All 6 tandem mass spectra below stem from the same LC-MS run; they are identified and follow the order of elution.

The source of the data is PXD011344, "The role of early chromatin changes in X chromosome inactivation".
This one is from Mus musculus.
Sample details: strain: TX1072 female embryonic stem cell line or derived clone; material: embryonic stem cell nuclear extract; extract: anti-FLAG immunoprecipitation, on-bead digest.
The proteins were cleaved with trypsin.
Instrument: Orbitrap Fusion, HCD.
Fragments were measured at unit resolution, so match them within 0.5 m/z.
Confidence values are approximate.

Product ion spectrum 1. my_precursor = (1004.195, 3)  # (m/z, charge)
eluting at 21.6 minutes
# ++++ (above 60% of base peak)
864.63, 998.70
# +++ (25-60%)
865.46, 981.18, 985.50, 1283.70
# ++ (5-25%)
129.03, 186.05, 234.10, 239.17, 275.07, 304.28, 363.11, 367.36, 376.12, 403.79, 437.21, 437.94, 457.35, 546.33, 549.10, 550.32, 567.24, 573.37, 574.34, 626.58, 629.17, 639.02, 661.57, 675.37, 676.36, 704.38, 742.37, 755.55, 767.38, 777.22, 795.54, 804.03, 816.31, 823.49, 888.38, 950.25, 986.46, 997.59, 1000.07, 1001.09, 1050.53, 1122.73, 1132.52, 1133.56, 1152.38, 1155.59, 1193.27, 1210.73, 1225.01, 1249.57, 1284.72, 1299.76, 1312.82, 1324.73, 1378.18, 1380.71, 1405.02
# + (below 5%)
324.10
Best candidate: KQQQLEEEAAKPPEPEKPVSPPPIESK (99%)
PTMs: none
Matched intensity: 46%
Observed mass: 3009.563 Da
Fragment matches: y2 234.10 | y3 363.11 | y5 573.37 | y7 767.38 | y10 1050.53 | y15^2 816.31 | y16^2 864.63 | y22^2 1193.27 | y23^2 1249.57 | y25^2 1378.18 | b5 626.58 | b6 755.55 | b10 1155.59 | b11 1283.70 | b12 1380.71 | b14^2 804.03 | b17^2 981.18 | b20^2 1122.73 | b24^2 1324.73 | b3-18 367.36 | b22-18^2 1210.73 | a8 985.50 | y1-18 or b2^2 129.03 | b11+i 1284.72

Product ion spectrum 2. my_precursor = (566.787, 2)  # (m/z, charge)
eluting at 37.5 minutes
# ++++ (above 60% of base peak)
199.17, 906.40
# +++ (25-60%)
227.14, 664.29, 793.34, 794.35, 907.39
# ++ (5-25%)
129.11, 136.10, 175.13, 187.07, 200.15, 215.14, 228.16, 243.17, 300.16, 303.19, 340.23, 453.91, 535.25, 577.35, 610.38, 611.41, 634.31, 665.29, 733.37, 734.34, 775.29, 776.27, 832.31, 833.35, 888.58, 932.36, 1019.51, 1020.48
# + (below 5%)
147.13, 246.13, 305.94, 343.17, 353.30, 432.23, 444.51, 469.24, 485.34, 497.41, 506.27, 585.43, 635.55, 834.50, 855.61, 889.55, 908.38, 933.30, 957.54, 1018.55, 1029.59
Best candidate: LLLEECEQR (99%)
PTMs: none
Matched intensity: 69%
Observed mass: 1131.559 Da
Fragment matches: y1 175.13 | y2 303.19 | y3 432.23 | y4 535.25 | y5 664.29 | y6 793.34 | y7 906.40 | y7^2 453.91 | y8 1019.51 | b2 227.14 | b3 340.23 | b4 469.24 | y6-18 775.29 | a2 199.17 | y5+i 665.29 | y6+i 794.35 | y7+i 907.39 | y8+i 1020.48

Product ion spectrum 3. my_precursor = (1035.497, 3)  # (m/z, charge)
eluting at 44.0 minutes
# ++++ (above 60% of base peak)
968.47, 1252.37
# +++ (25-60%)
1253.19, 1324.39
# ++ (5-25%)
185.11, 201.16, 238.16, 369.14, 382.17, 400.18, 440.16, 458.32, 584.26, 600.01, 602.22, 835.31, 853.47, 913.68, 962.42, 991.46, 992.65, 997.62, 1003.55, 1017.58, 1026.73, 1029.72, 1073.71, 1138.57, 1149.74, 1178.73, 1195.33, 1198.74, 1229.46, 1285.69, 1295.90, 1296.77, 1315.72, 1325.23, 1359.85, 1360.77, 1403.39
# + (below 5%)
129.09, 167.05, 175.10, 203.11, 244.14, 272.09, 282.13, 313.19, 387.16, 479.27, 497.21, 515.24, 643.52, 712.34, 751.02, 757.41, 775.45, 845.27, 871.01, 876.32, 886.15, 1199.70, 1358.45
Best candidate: DSPSAGSPMEQSESTLSQSPTSPTTRPTLK (90%)
PTMs: none
Matched intensity: 67%
Observed mass: 3103.469 Da
Fragment matches: y8 913.68 | y11 1198.74 | y11^2 600.01 | y14^2 751.02 | y20^2 1073.71 | y21^2 1138.57 | y23^2 1252.37 | y23^3 835.31 | y24^2 1295.90 | y26^2 1359.85 | y27^2 1403.39 | y28^3 968.47 | b2 203.11 | b4 387.16 | b6 515.24 | b7 602.22 | y1-18 129.09 | y28-18^3 962.42 | y29-18^3 991.46 | b2-18 185.11 | b3-18 282.13 | b4-18 369.14 | b6-18 497.21 | b7-18 584.26 | a2 175.10 | a3 272.09 | y25^2 or b26^2 1324.39 | parent-18^3 1029.72 | y11+i 1199.70

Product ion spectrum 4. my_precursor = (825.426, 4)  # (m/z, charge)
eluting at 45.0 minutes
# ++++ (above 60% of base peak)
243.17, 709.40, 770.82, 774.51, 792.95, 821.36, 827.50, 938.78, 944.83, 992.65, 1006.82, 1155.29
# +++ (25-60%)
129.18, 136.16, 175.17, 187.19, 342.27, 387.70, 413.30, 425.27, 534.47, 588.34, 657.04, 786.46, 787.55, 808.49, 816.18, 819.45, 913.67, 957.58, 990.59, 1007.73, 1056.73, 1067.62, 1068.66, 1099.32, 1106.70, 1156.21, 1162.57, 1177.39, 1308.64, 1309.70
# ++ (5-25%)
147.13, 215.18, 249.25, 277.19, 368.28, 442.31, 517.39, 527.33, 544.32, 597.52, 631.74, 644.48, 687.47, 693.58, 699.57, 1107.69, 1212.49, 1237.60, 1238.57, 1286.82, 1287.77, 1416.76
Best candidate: KIEIIEYTPTVTSLGHTEPGGEATPSKEGEK (90%)
PTMs: none
Matched intensity: 29%
Observed mass: 3297.675 Da
Fragment matches: y1 147.13 | y7 774.51 | y7^2 387.70 | y13 1286.82 | y16^2 827.50 | y22^2 1106.70 | y23^2 1155.29 | b5 597.52 | b8 990.59 | b9^2 544.32 | b11 1287.77 | b11^2 644.48 | b22^2 1177.39 | b23^2 1212.49 | y1-18 129.18 | y20^2 or b18^2 1006.82 | imm Y 136.16

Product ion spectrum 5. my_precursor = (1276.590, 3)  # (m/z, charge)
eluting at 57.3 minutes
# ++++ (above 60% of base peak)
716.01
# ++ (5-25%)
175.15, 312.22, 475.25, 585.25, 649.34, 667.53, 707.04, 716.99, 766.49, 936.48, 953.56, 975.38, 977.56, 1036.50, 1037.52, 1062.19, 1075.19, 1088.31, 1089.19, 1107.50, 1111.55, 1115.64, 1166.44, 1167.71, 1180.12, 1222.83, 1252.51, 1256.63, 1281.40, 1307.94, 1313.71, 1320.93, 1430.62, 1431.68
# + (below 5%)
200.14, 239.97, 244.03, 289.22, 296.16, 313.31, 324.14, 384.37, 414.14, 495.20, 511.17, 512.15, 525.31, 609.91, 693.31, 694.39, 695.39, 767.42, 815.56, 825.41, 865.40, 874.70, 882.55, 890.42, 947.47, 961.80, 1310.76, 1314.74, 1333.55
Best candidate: QAIAQQAELSQAALEEGGSNNSVTPPEAGNTDSSGENR (90%)
PTMs: none
Matched intensity: 45%
Observed mass: 3826.748 Da
Fragment matches: y1 175.15 | y2 289.22 | y4 475.25 | y6 649.34 | y8 865.40 | y10 1036.50 | y11 1107.50 | y13 1333.55 | y13^2 667.53 | y14 1430.62 | y14^2 716.01 | y15^2 766.49 | b2 200.14 | b4 384.37 | b9 953.56 | b13 1310.76 | b3-17 296.16 | b5-17 495.20 | b7-18 693.31 | b9-17 936.48 | b12-17 1222.83

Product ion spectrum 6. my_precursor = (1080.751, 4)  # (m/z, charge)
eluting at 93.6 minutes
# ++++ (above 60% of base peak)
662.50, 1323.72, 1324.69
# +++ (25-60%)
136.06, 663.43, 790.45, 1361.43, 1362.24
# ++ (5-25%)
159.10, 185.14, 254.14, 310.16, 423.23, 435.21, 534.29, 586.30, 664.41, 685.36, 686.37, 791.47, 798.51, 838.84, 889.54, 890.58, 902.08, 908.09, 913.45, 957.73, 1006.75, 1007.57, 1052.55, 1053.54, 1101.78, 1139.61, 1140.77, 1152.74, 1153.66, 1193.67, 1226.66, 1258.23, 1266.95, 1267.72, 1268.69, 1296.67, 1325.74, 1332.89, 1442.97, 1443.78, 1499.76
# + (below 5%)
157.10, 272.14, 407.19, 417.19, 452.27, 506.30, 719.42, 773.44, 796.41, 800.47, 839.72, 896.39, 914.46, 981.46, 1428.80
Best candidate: GDHLYVLDTSGGEWWYAHNTTEMGYIPSSYVQPLNYR (99%)
PTMs: none
Matched intensity: 66%
Observed mass: 4318.975 Da
Fragment matches: y3 452.27 | y6 790.45 | y7 889.54 | y8 1052.55 | y9 1139.61 | y10 1226.66 | y11 1323.72 | y13^2 800.47 | b3 310.16 | b4 423.23 | b5 586.30 | b6 685.36 | b7 798.51 | b8 913.45 | b22^2 1266.95 | b23^2 1332.89 | b24^2 1361.43 | b25^2 1442.97 | y1-18 157.10 | y3-17 435.21 | y6-17 773.44 | b21-18^2 1193.67 | b22-18^2 1258.23 | y5 or y11^2 662.50 | imm Y 136.06 | imm W 159.10 | y6+i 791.47 | y7+i 890.58 | y8+i 1053.54 | y11+i 1324.69